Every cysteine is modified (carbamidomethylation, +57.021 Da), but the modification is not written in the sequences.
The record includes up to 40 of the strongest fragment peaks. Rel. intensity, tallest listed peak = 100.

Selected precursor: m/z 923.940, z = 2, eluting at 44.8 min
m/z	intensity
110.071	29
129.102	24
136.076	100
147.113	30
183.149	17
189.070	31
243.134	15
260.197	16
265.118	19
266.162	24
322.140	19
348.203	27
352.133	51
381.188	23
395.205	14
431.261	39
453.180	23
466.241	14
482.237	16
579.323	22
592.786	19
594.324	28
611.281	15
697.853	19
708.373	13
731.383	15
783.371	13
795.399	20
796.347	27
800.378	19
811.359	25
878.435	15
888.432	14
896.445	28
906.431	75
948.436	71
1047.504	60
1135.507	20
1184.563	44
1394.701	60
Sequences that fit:
* MGYTPLHVGCHYGNIK - 99%
Elemental formula: C82H123N23O22S2 | Backbone bonds with an ion: 11 of 15 | From protein: Ankyrin-3 (ANK3, Q12955) | Organism: Homo sapiens | Precursor neutral mass: 1845.865 Da | Order not shown by the fragments: M1-G2, P5-L6, G9-C10, G13-N14
Peak annotations: 110.071 is immonium H, 129.102 is y1-H2O, 136.076 is immonium Y, 147.113 is y1, 189.070 is b2, 260.197 is y2, 265.118 is int. YT, 322.140 is int. GYT, 348.203 is int. PLH, 352.133 is b3, 431.261 is y4, 453.180 is b4, 592.786 is y10^2, 594.324 is y5, 697.853 is y12^2, 731.383 is y6, 800.378 is b7, 948.436 is y8, 1047.504 is y9, 1184.563 is y10, 1394.701 is y12

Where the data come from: The biological source of the sample is Homo sapiens. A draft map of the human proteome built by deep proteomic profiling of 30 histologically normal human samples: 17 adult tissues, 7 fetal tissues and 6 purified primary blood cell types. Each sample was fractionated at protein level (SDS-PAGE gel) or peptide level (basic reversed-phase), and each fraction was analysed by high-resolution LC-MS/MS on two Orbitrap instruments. Sample details: clinical group: histologically normal; time: adult; material: frontal cortex; extract: basic reversed-phase peptide fractionation; method: basic reversed-phase fractionation, LTQ Orbitrap Elite; fraction: 17. The protein sample was treated with trypsin for digestion. Fragmentation | HCD.